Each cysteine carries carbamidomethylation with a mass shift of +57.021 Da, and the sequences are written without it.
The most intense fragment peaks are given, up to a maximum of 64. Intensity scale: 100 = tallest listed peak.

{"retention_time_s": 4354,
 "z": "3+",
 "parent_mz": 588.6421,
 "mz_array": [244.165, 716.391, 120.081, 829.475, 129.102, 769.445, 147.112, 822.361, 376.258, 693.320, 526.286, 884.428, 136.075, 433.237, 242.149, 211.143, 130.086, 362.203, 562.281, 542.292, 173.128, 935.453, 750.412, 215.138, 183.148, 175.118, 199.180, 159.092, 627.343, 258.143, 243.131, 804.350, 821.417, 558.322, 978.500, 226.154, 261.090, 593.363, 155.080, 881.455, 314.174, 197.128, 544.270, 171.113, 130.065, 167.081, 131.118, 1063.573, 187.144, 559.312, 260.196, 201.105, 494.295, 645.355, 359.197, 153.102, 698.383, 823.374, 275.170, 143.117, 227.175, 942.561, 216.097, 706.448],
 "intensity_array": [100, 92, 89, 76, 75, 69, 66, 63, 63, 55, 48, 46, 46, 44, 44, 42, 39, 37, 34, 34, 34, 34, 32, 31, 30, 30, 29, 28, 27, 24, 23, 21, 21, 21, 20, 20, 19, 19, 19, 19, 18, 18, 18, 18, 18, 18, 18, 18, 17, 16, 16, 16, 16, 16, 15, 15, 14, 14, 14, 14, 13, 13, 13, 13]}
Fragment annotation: 129.102 y1-H2O, 130.086 y1-NH3, 147.112 y1, 258.143 y2-NH3, 275.170 y2, 314.174 b7-H2O++, 362.203 y3, 433.237 y4, 544.270 y5-H2O, 558.322 b6, 562.281 y5, 627.343 b7-H2O, 645.355 b7, 693.320 y6, 698.383 b8-H2O, 716.391 b8, 804.350 y7-H2O, 822.361 y7, 829.475 b9, 935.453 y8, 942.561 b10
Candidates:
- KGTSALSALLEMEASQK - almost certain
Formula: C74H130N20O27S; Calculated monoisotopic mass: 1762.9135 Da; Share of listed intensity explained: 39%; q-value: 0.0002; Protein's organism: Mus musculus; Measured neutral mass: 1762.904 Da; Residues the ladder does not order: K1-L6
Further peaks fit a co-eluting peptide: LGGNEIVSFLK (2+), giving 171.113 b2, 260.196 y2, 494.295 y4, 593.363 y5, 706.448 y6, 1063.573 y10

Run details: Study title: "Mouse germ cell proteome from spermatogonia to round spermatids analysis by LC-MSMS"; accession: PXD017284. The sample analysed here came from Mus musculus. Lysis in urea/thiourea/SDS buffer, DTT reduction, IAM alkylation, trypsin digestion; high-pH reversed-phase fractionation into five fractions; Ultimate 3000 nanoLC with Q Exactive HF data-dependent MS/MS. Sample details: material: male germ cells; fraction: fraction 4. The protease used was trypsin. Peptides were fragmented with HCD and the spectra were recorded on Q Exactive HF.